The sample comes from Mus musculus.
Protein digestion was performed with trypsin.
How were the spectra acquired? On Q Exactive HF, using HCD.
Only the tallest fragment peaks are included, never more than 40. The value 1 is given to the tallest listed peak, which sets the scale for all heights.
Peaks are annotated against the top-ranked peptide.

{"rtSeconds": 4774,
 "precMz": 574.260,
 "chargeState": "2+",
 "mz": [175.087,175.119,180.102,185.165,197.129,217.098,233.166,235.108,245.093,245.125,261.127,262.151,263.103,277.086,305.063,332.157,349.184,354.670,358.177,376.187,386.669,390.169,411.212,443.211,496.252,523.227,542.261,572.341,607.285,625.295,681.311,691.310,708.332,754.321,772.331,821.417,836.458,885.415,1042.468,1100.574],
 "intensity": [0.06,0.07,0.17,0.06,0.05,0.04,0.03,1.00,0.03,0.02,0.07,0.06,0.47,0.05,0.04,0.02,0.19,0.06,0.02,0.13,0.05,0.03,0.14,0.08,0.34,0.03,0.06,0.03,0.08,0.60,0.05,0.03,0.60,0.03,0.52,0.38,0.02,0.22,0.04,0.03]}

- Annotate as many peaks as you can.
  y1 +R at 175.119, y2 +S at 262.151, y3 +S at 349.184, y4 +F at 496.252, y5 +E at 625.295, y6 +M(+15.99) at 772.331, y6^2+ at 386.669, y7 +L at 885.415, y7^2+ at 443.211, b2 +DF at 263.103, b3 +L at 376.187, b4 +M(+15.99) at 523.227, y2-NH3 at 245.125, y3-NH3 at 332.157, y5-H2O at 607.285, y6-CH4SO at 708.332, y6-H2O at 754.321, y6-CH4SO^2+ at 354.670, y7-CH4SO at 821.417, y7-CH4SO^2+ at 411.212, b2-H2O at 245.093, b3-H2O at 358.177, a2 at 235.108, parent-CH4SO^2+ at 542.261, LM(+15.99) internal at 261.127, M(+15.99)E internal at 277.086, LM(+15.99)E internal at 390.169

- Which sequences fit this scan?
  DFLM(+15.99)EFSSR, almost certain, 99%

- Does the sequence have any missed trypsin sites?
  None present.

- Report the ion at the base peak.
  For m/z 235.108, the assignment is a2: the first 2 residues (DF), charge 1+, minus CO.